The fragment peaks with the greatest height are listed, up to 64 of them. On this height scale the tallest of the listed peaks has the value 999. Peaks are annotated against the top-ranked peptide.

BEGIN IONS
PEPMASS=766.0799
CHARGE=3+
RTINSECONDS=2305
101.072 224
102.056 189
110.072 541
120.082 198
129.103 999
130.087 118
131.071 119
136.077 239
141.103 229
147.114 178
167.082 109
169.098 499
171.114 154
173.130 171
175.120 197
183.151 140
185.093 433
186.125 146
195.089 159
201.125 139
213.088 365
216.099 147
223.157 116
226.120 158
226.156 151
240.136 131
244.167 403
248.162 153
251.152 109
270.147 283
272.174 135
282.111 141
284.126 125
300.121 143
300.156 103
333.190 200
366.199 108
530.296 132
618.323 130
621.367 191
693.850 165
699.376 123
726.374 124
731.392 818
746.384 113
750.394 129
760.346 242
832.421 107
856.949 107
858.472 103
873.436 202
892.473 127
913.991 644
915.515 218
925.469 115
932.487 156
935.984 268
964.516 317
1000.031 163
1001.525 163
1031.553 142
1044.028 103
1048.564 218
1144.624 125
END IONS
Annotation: immonium Q (101.072) | immonium E (102.056) | a2 (173.130) | y1 (175.120) | b2 (201.125) | y4-NH3++ (216.099) | PAT internal (270.147) | EGP internal (284.126) | TPT internal (300.156) | y3 (333.190) | y6 (618.323) | y21+++ (699.376) | y7 (746.384) | y17-NH3++ (856.949) | y18++ (913.991) | y9 (932.487) | y19++ (964.516) | y20++ (1000.031) | y10 (1031.553) | y21++ (1048.564)
Peptide call: LSPATPTSEGPKVVSVQLGDGTR (strong)
Modified residues: none
Formula: C98H166N28O35
Calculated mass: 2295.2070 Da
Error: +4.7 ppm
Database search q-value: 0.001
From protein: Zinc finger protein 687 (ZNF687, Q8N1G0)
Taxon: Homo sapiens
Neutral mass: 2295.218 Da
Order not fixed by the main ion series: L1-S2, P6-V13, S15-V16, L18-D20, G21-T22

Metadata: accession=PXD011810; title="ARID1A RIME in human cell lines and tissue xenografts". The sample was prepared from Homo sapiens. Sample details: treatment: BRG1 immunoprecipitation; extract: chromatin-bound proteins (RIME); method: Q Exactive HF, data-dependent MS2, label-free. Enzyme used for proteolysis: trypsin. Note that fragmentation was by HCD.